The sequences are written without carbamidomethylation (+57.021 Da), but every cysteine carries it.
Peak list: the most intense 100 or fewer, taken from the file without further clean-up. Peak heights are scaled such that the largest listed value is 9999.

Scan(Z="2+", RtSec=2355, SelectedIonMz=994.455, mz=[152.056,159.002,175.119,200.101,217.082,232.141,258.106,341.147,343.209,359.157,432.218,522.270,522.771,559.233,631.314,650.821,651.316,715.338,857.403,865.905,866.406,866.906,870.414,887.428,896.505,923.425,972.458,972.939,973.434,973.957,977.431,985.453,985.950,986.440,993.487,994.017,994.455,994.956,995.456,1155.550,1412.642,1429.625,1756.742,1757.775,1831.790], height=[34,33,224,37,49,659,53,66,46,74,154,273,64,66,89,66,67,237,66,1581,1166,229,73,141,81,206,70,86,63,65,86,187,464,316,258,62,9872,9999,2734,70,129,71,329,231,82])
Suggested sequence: AADTAEEQERQQAQAEGR
Probability correct: 0.99
PTMs: none
Chemical formula: C77H126N28O34
Theoretical neutral mass: 1986.8991 Da
Species: Ruegeria pomeroyi
Order taken from the database: A5-E6, Q8-E9, A13-Q14, A15-E16
Explained peaks: [(175.119, "y1"), (200.101, "internal QA"), (217.082, "internal DT"), (232.141, "y2"), (258.106, "b3"), (341.147, "b4-H2O"), (359.157, "b4"), (432.218, "y4"), (522.270, "y9++"), (522.771, "y9++ isotope"), (559.233, "b6"), (631.314, "y6"), (650.821, "y11++"), (715.338, "y12++"), (857.403, "y15-NH3++"), (865.905, "y15++"), (866.406, "y15++ isotope"), (866.906, "y15++ 2nd isotope"), (870.414, "y8-NH3"), (887.428, "y8"), (923.425, "y16++"), (985.453, "prec-H2O++"), (985.950, "prec-NH3++"), (994.455, "prec++"), (994.956, "prec++ isotope"), (995.456, "prec++ 2nd isotope"), (1155.550, "y10-NH3"), (1412.642, "y12-NH3"), (1756.742, "b16")]

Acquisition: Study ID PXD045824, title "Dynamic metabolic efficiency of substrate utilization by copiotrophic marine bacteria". Species in the dataset: Alteromonas macleodii and Ruegeria pomeroyi DSS-3. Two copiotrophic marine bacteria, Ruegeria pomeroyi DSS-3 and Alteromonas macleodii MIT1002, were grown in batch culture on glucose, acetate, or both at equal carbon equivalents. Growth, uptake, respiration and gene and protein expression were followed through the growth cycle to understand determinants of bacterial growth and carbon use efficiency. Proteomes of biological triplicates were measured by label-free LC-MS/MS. Experimental condition: strain: DSS-3; material: cells; medium: acetate. The proteins were cleaved with trypsin. Source instrument: Orbitrap Fusion.